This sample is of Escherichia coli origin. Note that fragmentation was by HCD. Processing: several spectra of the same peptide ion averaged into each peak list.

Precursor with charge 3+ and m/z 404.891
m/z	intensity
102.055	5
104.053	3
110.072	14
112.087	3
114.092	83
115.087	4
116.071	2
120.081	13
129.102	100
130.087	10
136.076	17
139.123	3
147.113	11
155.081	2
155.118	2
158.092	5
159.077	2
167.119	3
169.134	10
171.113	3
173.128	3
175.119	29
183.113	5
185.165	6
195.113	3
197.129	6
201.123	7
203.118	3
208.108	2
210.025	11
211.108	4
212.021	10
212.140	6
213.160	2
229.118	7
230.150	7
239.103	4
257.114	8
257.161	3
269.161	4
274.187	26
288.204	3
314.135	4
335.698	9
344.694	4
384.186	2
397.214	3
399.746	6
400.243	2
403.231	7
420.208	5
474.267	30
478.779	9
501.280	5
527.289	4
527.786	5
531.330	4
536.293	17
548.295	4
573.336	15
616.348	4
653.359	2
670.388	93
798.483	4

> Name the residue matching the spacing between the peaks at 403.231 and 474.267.
Taking the difference yields 71.036, in agreement with alanine (A), residue mass 71.037.

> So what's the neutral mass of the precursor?
Take the m/z, subtract 1.00728, multiply what remains by 3, and you get 1211.651 Da.

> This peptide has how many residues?
Peptide length = 11 residues.

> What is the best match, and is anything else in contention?
[Acetyl]-VDGTKPVAEVR, probability 99%

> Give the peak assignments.
ion	m/z
y1	175.12
y2	274.19
y3	403.23
y4	474.27
y5	573.34
y6	670.39
y6++	335.70
y7	798.48
y7++	399.75
y9++	478.78
y10++	536.29
b2	257.11
b3	314.14
y1-NH3	158.09
y2-NH3	257.16
y6-NH3	653.36
y10-H2O++	527.29
b2-H2O	239.10
a1	114.09
a2	229.12
int(GT)	159.08
int(PV-CO)	169.13
int(VA)	171.11
int(PV)	197.13
int(TK-H2O)	212.14
int(TK)	230.15
int(PVAE)	397.21
imm(E)	102.06
imm(R-NH3)	112.09
y7++ iso1	400.24
y10-H2O++ iso1	527.79

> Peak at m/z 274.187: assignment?
m/z 274.187, ion y2, the last 2 residues (VR), charge 1+.

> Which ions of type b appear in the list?
b2 and b3.

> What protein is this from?
Adenylate kinase (adk, P69441), residues 196 to 206.